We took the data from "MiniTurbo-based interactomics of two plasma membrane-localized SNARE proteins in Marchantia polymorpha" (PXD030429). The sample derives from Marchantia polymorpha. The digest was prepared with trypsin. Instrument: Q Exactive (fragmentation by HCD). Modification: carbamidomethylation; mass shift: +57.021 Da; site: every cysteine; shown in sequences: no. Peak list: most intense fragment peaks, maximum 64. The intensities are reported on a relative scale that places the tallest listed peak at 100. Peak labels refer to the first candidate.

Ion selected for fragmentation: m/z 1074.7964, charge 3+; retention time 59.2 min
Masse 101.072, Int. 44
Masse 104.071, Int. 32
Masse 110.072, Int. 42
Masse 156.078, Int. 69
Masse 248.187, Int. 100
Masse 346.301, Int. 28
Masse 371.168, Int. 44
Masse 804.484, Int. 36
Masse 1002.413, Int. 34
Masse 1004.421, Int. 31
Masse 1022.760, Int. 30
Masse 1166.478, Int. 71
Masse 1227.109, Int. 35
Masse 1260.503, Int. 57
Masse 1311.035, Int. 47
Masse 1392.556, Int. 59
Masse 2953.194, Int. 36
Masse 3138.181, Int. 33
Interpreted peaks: 1166.478 -> y24 2+, 156.078 -> y1, 1392.556 -> y28 2+, 1260.503 -> y26 2+, 1311.035 -> y27 2+, 371.168 -> y3, 110.072 -> immonium H, 1002.413 -> y12, 1022.760 -> y31 3+
Peptide candidates:
#1 GVGPQYTGMPSEVAHQDSESYGGSGGSSAASQH: 0.60
#2 something else: 0.40